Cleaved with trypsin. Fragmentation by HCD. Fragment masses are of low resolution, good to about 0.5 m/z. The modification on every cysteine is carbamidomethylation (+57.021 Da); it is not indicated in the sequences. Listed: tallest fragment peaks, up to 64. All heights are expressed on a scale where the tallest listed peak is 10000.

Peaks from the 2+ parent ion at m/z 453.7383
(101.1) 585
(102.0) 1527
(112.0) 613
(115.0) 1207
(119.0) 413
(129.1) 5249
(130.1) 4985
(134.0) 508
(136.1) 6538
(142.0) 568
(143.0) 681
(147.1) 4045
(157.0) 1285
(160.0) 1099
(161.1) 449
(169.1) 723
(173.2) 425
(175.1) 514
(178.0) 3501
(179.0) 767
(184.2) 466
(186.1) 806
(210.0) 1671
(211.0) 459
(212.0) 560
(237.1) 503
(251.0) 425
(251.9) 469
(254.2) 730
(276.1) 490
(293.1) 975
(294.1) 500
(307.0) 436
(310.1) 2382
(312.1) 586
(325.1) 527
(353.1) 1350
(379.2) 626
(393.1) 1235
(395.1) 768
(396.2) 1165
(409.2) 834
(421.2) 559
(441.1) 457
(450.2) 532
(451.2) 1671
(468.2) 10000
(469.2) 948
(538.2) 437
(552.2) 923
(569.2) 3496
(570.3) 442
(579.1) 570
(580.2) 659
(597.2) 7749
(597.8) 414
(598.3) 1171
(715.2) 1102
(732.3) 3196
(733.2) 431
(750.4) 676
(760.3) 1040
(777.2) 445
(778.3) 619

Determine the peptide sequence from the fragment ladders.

The precursor's neutral mass is 905.462 Da, given m/z 453.7383 and charge 2+.

Beginning at water plus a proton (19.018), read the y ions from the C-terminus:
y1 147.1: +128.1 = K/Q
y2 310.1: +163.0 = Y
y(n) 750.4: +440.3 = an open gap
Remainder from the last y ion to MH+: 156.1 = R

Stepping through the b ions from the N-terminus, beginning from a proton (1.007):
b2 254.2: +253.2 = a gap (could be P + R, in either order)
b3 353.1: +98.9 = V
b4 468.2: +115.1 = D
b5 597.2: +129.0 = E
b6 760.3: +163.1 = Y
Spacing between the final b ion and MH+ minus water: 128.2 = K/Q

Between the cleavages of b 254.2 and y 750.4, by the precursor mass: 97.1 = P

The peptide matched here is RPVDEYK; its mass is calculated as 905.461 Da. The steps do not tell K from Q, so the letters chosen there are not shown by the ladders.

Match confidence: 99%
Interpreted peaks: 147.1 y1+, 310.1 y2+, 750.4 y6+, 254.2 b2+, 353.1 b3+, 468.2 b4+, 597.2 b5+, 760.3 b6+, 293.1 y2-NH3+, 421.2 y3-H2O+, 237.1 b2-NH3+, 450.2 b4-H2O+, 451.2 b4-NH3+, 579.1 b5-H2O+, 580.2 b5-NH3+, 129.1 a1+, 325.1 a3+, 136.1 imm Y, 469.2 b4+ isotope